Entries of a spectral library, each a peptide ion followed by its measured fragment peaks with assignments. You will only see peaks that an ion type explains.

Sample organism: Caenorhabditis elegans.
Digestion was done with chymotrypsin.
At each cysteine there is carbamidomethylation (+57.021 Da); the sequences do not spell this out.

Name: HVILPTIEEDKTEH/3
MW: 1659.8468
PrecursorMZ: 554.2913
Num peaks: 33
156.076 48 y(1)
171.113 11 int(PT-CO)
181.097 13 int(PT-H2O)
185.165 9 int(VI-CO)
187.144 6 int(TI-CO)
199.108 9 int(PT)
209.140 51 a(2)
211.144 6 int(LP)
213.160 8 int(VI)
215.139 8 int(TI)
237.135 57 b(2)
267.110 6 y(2)-H2O
285.120 5 y(2)
332.209 22 b(3)-H2O
350.219 46 b(3)
386.168 13 y(3)
435.185 5 y(7)-H2O(2+)
435.309 12 a(4)
463.303 100 b(4)
500.735 6 y(8)(2+)
514.263 16 y(4)
629.290 18 y(5)
643.394 31 b(6)-H2O
656.327 10 y(11)(2+)
661.405 31 b(6)
740.323 13 y(6)-H2O
758.334 28 y(6)
774.489 5 b(7)
869.365 18 y(7)-H2O
887.376 40 y(7)
1000.459 18 y(8)
1101.504 8 y(9)
1198.559 34 y(10)
Match confidence: 99%

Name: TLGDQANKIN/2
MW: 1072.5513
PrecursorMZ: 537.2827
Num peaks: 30
133.061 9 y(1)
173.056 2 int(GD)
187.144 100 a(2)
215.139 15 b(2)
243.146 8 int(NK)
244.093 3 int(DQ)
246.145 2 y(2)
272.161 3 b(3)
286.140 2 int(LGD)
301.115 6 int(GDQ)
314.183 3 int(ANK)
356.230 3 y(3)-H2O
372.152 4 int(GDQA)
374.241 7 y(3)
387.189 2 b(4)
427.266 4 int(ANKI)
442.242 1 int(QANK)
471.258 2 b(9)(2+)
488.284 5 y(4)
542.295 1 y(5)-NH3
559.321 5 y(5)
568.275 1 b(6)-H2O
670.354 6 y(6)-NH3
687.379 2 y(6)
802.409 1 y(7)
828.422 1 b(8)
841.420 1 y(8)-H2O
842.403 7 y(8)-NH3
859.429 11 y(8)
941.506 1 b(9)
Match confidence: 99%

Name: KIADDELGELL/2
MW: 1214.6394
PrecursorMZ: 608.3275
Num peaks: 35
132.102 22 y(1)
171.113 4 int(LG)
187.071 25 int(AD)
214.191 5 a(2)
215.140 4 int(EL-CO)
242.187 4 b(2)
243.134 3 int(EL)
245.077 5 int(DE)
245.186 41 y(2)
300.156 13 int(IAD)
302.099 3 int(ADD)
313.224 4 b(3)
358.161 4 int(DEL)
360.104 4 int(DDE)
400.256 3 a(4)
413.241 3 y(4)-H2O
428.251 10 b(4)
431.142 13 int(ADDE)
473.189 5 int(DDEL)
525.268 7 b(5)-H2O
543.278 8 b(5)
644.325 6 a(6)
654.310 8 b(6)-H2O
672.322 27 b(6)
757.412 13 a(7)
767.394 6 b(7)-H2O
785.405 26 b(7)
814.433 7 a(8)
824.418 6 b(8)-H2O
842.427 38 b(8)
943.475 23 a(9)
953.458 14 b(9)-H2O
971.469 100 b(9)
1056.556 6 a(10)
1084.554 12 b(10)
Match confidence: 99%

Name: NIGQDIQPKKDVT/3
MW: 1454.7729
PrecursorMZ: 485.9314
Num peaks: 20
200.140 100 a(2)
211.108 3 b(2)-NH3
219.134 3 y(2)
228.135 10 b(2)
301.115 42 int(GQD)
343.198 4 int(KDV)
354.251 8 int(PKK)
357.177 4 int(QDI)
414.199 8 int(IGQD)
462.257 11 y(4)
469.278 13 int(PKKD)
471.293 5 int(KKDV)
568.346 36 int(PKKDV)
590.352 5 y(5)
669.394 5 y(6)-H2O
687.405 47 y(6)
797.452 10 y(7)-H2O
815.461 3 y(7)
1043.574 9 y(9)
1228.655 8 y(11)
Match confidence: 99%

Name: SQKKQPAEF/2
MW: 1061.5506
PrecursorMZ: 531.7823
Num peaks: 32
102.055 7 imm(E)
120.081 48 imm(F)
141.102 16 int(PA-CO)
166.086 60 y(1)
169.097 26 int(PA)
199.072 16 b(2)-NH3
201.087 24 int(AE)
216.098 65 b(2)
257.161 9 int(QK)
257.198 16 int(KK)
277.119 100 y(2)-H2O
295.129 14 y(2)
298.140 37 int(PAE)
344.196 8 b(3)
349.203 7 b(6)(2+)
385.256 23 int(QKK)
445.209 7 y(4)-H2O
454.278 10 b(4)-H2O
463.220 47 y(4)
472.289 15 b(4)
573.268 9 y(5)-H2O
582.337 24 b(5)-H2O
719.374 20 y(6)
740.443 17 a(7)
750.427 17 b(7)-H2O
768.438 34 b(7)
830.435 9 y(7)-NH3
847.467 47 y(7)
869.484 11 a(8)
879.471 11 b(8)-H2O
897.480 35 b(8)
957.518 9 y(8)-H2O
Match confidence: 99%

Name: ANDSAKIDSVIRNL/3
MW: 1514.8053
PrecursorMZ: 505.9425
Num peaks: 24
132.102 9 y(1)
169.061 24 b(2)-NH3
186.087 20 b(2)
200.139 27 int(AK)
228.134 48 y(2)-H2O
230.077 9 int(ND)
246.145 20 y(2)
313.224 11 int(AKI)
385.219 8 y(3)-NH3
400.255 6 int(SAKI)
402.246 30 y(3)
515.331 100 y(4)
564.843 7 y(10)(2+)
608.358 7 y(11)(2+)
614.401 19 y(5)
701.432 74 y(6)
714.381 8 y(13)-NH3(2+)
798.451 6 y(7)-H2O
816.458 95 y(7)
911.531 8 y(8)-H2O
912.508 7 y(8)-NH3
929.542 78 y(8)
1057.635 29 y(9)
1330.739 14 y(12)
Match confidence: 99%